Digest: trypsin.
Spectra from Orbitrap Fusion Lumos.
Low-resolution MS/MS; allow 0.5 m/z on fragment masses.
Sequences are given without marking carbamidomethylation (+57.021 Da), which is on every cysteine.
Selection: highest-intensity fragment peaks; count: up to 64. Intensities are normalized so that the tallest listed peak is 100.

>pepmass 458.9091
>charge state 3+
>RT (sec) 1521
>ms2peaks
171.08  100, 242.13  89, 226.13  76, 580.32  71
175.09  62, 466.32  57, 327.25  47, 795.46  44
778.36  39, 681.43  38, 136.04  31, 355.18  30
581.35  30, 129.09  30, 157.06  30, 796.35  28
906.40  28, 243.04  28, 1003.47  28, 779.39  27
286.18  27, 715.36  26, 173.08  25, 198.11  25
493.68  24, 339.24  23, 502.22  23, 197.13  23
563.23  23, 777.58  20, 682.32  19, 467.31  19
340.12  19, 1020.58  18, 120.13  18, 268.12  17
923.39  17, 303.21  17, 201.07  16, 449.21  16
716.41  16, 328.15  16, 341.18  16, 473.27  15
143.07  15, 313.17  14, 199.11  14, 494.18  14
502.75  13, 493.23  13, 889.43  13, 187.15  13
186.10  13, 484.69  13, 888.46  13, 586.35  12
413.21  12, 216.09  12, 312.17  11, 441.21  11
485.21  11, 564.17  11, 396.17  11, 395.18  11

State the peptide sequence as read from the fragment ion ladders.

At charge 3+, a precursor m/z of 458.9091 gives a neutral mass of 1373.705 Da.

y ions, from the C-terminus, starting at water plus a proton (19.018):
y1 175.09: +156.07 = R
y2 303.21: +128.12 = K/Q
y3 466.32: +163.11 = Y
y4 580.32: +114.00 = N
y5 681.43: +101.11 = T
y7 923.39: +241.96 = a gap that may be E + L/I, or K/Q + N (this step gives no order)
y8 1020.58: +97.19 = P
From the final y ion to the whole peptide (MH+): 354.13 = a gap, left open

Starting from a proton (1.007), the b series reads from the N-terminus:
b2 171.08: +170.07 = a gap that may be A + V, or G + L/I (this step gives no order)
b3 242.13: +71.05 = A
b4 355.18: +113.05 = L/I

These steps get as far as [170.07]ALP[241.96]TNY(K/Q)R, leaving the gaps open. Each L may be isoleucine.

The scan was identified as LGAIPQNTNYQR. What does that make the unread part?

170.07: LG, 170.106 by calculation
241.96: QN, 242.102 by calculation
The whole peptide comes to 1373.705 Da, against 1373.705 measured.

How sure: 0.99
Labelled peaks:
* 136.04 = Y immonium
* 171.08 = b2+
* 175.09 = y1+
* 242.13 = b3+
* 286.18 = y2-NH3+
* 303.21 = y2+
* 327.25 = a4+
* 355.18 = b4+
* 449.21 = y3-NH3+
* 466.32 = y3+
* 467.31 = y3+ 13C
* 563.23 = y4-NH3+
* 564.17 = y4-NH3+ 13C
* 580.32 = y4+
* 581.35 = y4+ 13C
* 681.43 = y5+
* 682.32 = y5+ 13C
* 795.46 = b8+ or y6+
* 906.40 = y7-NH3+
* 923.39 = y7+
* 1003.47 = y8-NH3+
* 1020.58 = y8+